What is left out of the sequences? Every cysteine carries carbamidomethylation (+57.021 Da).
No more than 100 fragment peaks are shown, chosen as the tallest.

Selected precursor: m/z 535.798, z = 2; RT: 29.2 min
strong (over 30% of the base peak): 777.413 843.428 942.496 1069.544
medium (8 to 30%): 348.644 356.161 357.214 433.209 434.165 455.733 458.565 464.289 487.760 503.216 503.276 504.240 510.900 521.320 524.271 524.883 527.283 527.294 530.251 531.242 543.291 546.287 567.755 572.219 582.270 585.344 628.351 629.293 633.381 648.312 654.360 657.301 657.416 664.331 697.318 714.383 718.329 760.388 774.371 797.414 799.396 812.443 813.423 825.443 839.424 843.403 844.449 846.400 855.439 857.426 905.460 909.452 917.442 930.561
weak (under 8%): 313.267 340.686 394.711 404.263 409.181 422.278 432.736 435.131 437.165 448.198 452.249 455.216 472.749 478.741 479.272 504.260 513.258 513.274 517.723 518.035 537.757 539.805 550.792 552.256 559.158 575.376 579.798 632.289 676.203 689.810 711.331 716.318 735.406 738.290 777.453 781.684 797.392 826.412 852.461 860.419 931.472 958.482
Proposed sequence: KVESYGLFK
Reliability: 99%
Molecular formula: C51H79N11O14; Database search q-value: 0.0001; Protein match: GAPS4b N-terminal domain-containing protein (D1632_05485, A0A3M7LEF3); Location: 358-366; Observed mass: 1069.581 Da; Residues the ladder does not order: S4-Y5, F8-K9
Assignments:
y4 464.289
y6 714.383
y7 843.428
y8 942.496
b3 357.214
b6 664.331
b7 777.413
b7-NH3 760.388
prec-NH3++ 527.283
internal ESYG 437.165

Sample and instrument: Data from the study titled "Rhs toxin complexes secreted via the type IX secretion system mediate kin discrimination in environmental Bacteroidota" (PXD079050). Material from Chryseobacterium nematophagum was analysed. Recorded for this sample: material: culture supernatant (secreted proteins); time: overnight culture; extract: TCA precipitation. Proteolytic enzyme: trypsin. Instrument = timsTOF HT.